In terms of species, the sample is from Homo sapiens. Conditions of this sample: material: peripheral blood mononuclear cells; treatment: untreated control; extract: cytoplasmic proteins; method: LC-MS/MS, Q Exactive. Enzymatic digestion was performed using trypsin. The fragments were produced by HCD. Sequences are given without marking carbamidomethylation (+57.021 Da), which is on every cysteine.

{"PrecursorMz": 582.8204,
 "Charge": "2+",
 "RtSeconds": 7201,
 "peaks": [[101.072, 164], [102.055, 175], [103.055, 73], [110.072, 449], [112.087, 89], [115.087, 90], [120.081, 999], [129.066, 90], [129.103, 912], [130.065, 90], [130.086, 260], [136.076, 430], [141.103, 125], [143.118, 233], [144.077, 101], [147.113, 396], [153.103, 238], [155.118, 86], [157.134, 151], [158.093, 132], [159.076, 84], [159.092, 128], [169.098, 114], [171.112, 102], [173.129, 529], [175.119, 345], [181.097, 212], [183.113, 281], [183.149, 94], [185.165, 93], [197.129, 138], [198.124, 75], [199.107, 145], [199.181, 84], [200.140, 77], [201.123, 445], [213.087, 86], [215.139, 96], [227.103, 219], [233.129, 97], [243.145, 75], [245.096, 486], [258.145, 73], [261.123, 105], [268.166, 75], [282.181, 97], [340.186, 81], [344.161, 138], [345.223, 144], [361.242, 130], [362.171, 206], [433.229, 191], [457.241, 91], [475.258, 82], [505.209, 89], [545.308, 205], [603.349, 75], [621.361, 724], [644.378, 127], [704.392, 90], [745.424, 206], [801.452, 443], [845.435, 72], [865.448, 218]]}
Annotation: [(147.113, "y1"), (361.242, "y3"), (621.361, "y5"), (865.448, "y7"), (433.229, "y7^2+"), (201.123, "b2"), (129.103, "y1-18"), (130.086, "y1-17"), (603.349, "y5-18"), (801.452, "y7-64"), (183.113, "b2-18"), (282.181, "b3-18"), (173.129, "a2"), (344.161, "internal PYT-18"), (362.171, "internal PYT"), (475.258, "internal PYTL"), (505.209, "internal PM[+15.9949]PY"), (136.076, "imm(Y)")]
Matches:
1. LSVPM[+15.9949]PYTLK (confidence 0.99)
Modifications: oxidation on M5
Error: +0.2 ppm
Explained intensity: 44%
Backbone bonds with an ion: 5 of 9
Protein: Neutrophil cytosol factor 2 (NCF2, P19878)
Organism: Homo sapiens